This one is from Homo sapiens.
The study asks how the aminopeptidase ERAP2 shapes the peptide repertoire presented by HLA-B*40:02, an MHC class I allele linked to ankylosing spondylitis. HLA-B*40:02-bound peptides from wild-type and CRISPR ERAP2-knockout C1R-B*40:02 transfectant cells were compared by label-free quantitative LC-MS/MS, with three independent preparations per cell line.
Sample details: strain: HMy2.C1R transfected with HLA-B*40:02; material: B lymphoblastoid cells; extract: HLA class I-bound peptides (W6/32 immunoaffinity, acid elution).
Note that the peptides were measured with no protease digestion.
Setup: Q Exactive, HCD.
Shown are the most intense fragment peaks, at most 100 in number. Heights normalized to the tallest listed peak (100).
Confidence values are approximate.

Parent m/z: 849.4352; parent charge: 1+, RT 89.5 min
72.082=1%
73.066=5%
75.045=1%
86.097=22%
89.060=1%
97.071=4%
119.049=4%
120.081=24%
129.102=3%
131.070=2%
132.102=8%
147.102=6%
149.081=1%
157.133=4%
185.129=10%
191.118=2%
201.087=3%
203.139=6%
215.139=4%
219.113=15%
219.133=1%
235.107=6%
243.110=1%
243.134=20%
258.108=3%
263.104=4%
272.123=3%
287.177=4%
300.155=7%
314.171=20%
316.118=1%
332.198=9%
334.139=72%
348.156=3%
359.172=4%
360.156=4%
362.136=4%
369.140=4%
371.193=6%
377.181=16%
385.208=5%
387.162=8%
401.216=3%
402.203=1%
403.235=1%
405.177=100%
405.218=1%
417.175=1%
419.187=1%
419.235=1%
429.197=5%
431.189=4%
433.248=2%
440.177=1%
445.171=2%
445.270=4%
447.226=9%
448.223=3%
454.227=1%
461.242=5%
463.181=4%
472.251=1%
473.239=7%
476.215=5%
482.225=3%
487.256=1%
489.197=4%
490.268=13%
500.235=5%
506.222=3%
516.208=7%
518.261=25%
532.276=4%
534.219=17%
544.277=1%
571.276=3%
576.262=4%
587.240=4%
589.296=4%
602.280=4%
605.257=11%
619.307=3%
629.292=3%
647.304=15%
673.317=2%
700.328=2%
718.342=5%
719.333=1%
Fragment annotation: 132.102 -> y(1), 203.139 -> y(2), 445.270 -> y(4), 334.139 -> b(3), 405.177 -> b(4), 518.261 -> b(5), 647.304 -> b(6), 718.342 -> b(7), 185.129 -> y(2)-18, 314.171 -> y(3)-18, 629.292 -> b(6)-18, 700.328 -> b(7)-18, 377.181 -> a(4), 490.268 -> a(5), 619.307 -> a(6), 191.118 -> int(FA-28), 201.087 -> int(EA), 215.139 -> int(IE-28), 219.113 -> int(FA), 235.107 -> int(DF-28), 243.134 -> int(IE), 263.104 -> int(DF), 332.198 -> int(FAI), 385.208 -> int(AIEA), 447.226 -> int(DFAI), 461.242 -> int(FAIE), 86.097 -> immonium L/I, 120.081 -> immonium F
Best candidate: ADFAIEAL - 60%; alternatively ADFALEAL - 30%
The I/L forms fit the peaks equally well.